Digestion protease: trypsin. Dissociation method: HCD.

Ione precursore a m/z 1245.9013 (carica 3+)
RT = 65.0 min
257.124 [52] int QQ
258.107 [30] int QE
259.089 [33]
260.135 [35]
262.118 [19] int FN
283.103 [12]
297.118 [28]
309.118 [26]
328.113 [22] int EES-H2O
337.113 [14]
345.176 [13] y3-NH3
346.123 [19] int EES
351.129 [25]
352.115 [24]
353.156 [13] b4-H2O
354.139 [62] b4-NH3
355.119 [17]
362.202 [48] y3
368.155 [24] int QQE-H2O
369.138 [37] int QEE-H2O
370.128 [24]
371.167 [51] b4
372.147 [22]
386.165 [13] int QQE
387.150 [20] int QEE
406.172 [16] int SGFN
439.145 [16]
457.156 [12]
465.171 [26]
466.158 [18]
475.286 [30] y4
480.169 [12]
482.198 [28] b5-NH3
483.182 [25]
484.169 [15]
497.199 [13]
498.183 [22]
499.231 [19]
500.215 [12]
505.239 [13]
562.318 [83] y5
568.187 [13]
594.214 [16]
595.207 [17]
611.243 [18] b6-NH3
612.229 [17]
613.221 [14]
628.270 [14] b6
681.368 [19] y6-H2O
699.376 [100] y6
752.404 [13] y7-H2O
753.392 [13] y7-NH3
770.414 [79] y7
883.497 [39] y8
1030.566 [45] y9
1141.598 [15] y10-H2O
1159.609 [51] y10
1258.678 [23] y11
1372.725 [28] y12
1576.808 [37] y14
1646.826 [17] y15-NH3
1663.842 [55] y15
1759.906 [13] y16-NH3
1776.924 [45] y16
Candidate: GGQQQEEESEEQNEGNSVLSGFNVEFLAHSLNTK (0.90)
Modifications: none
Formula: C156H239N45O62
Calculated mass: 3734.6932 Da
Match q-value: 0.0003
Observed mass: 3734.682 Da